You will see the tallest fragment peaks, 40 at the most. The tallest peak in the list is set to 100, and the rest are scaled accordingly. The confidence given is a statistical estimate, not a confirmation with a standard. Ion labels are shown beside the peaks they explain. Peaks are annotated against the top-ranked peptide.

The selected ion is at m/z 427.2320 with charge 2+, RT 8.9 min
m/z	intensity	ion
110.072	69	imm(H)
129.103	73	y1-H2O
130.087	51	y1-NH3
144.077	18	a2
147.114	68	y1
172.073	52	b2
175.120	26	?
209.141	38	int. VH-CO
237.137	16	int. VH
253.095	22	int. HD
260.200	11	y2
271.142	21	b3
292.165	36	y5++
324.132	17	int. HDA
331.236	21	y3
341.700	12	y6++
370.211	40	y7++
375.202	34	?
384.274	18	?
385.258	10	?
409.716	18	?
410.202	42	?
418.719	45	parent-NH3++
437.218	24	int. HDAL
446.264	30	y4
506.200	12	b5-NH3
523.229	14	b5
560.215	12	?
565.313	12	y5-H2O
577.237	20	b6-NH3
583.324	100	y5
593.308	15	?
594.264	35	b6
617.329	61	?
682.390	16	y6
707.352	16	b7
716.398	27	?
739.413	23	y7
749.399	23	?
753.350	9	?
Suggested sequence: NGVHDALK (confident)
Theoretical neutral mass: 852.4454 Da
Bond coverage: 7 of 7
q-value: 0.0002
Protein: Large ribosomal subunit protein uL10 (rplJ, A0A4P6HP54)
Position in protein: 64-71

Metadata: Experimental condition: material: cells; genotype: wild type; treatment: electron donor: methanol; dose: 20 mM; medium: sulfate basal medium with cobalt and vitamin B12; time: mid-exponential phase. Enzymatic digestion was performed using trypsin. Instrument = Orbitrap Exploris 480; fragmentation = HCD.